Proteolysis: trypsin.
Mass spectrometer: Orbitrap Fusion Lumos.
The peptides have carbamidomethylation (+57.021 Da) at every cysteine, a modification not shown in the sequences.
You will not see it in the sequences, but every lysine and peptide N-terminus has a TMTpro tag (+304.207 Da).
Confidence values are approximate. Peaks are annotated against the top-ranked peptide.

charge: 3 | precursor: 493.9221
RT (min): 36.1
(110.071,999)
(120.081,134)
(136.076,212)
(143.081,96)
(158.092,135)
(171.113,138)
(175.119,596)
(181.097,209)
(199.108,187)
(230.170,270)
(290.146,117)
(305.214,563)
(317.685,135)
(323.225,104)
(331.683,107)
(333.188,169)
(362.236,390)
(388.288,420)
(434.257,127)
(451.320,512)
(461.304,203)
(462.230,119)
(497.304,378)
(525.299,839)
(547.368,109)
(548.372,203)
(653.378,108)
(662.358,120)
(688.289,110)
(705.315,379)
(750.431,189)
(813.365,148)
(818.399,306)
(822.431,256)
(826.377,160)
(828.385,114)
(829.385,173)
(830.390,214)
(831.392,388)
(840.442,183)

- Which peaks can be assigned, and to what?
  y1 (175.12), y3 (333.19), y4 (462.23), y6 (705.32), y7 (818.40), b1 (362.24), b2 (525.30), b3 (662.36), b3(2+) (331.68), y1-17 (158.09), y6-17 (688.29), a2 (497.30), immonium H (110.07), immonium Y (136.08), intact tag (305.21)

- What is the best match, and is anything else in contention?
  GYHLNEEGTR
Estimated confidence: almost certain

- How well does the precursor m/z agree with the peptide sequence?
  Using the theoretical m/z of 493.9219, one obtains an error of +0.4 ppm.